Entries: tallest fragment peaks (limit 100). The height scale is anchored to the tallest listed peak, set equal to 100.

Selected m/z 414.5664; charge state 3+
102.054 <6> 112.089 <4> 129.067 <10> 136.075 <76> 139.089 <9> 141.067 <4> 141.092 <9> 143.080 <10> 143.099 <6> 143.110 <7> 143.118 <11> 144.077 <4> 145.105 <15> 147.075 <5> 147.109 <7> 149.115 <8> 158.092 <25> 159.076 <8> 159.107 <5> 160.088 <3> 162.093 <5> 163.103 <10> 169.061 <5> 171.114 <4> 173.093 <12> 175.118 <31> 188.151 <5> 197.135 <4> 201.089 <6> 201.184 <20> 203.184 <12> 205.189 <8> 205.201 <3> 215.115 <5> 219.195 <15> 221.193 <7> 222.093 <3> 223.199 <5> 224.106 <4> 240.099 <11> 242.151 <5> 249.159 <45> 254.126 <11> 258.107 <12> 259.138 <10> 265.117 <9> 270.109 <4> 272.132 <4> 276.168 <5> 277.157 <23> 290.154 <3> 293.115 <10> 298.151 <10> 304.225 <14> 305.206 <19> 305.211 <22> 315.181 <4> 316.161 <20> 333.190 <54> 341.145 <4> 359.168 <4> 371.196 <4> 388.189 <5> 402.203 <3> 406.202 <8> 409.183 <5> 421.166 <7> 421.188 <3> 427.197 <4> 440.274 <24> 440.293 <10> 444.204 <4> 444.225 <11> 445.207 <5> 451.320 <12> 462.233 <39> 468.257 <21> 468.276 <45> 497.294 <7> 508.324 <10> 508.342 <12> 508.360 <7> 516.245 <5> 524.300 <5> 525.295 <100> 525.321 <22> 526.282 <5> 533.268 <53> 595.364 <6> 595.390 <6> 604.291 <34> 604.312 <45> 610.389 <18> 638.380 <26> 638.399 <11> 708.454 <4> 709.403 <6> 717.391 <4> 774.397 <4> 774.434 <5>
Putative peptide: [+304.2054]-YGLAAEGTR (99%)
Modified residues: an iTRAQ 8-plex tag on the N-terminus
Mass error: +4.4 ppm
Matched intensity: 56%
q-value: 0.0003
Protein: Myosin binding protein C3 (MYBPC3, A0ABI7YZK1)
Protein positions: 55-63
Protein's organism: Felis catus
Precursor neutral mass: 1240.677 Da
Order not fixed by the main ion series: none
Peak annotations:
* 175.118 = y1
* 276.168 = y2
* 333.190 = y3
* 462.233 = y4
* 533.268 = y5
* 604.312 = y6
* 717.391 = y7
* 774.397 = y8
* 468.276 = b1
* 525.295 = b2
* 638.380 = b3
* 158.092 = y1-NH3
* 259.138 = y2-NH3
* 315.181 = y3-H2O
* 316.161 = y3-NH3
* 444.225 = y4-H2O
* 445.207 = y4-NH3
* 516.245 = y5-NH3
* 440.274 = a1
* 497.294 = a2
* 610.389 = a3
* 141.067 = GT-H2O internal
* 143.080 = AA internal
* 143.118 = GL-CO internal
* 159.076 = GT internal
* 171.114 = GL internal
* 173.093 = AE-CO internal
* 201.089 = AE internal
* 240.099 = AEG-H2O internal
* 242.151 = GLA internal
* 258.107 = AEG internal
* 102.054 = immonium E
* 136.075 = immonium Y
* 305.211 = intact tag

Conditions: The sample comes from Felis catus. Sample details: time: 7 days post-infection. The sample was digested using trypsin. The measurements were made on TripleTOF 5600.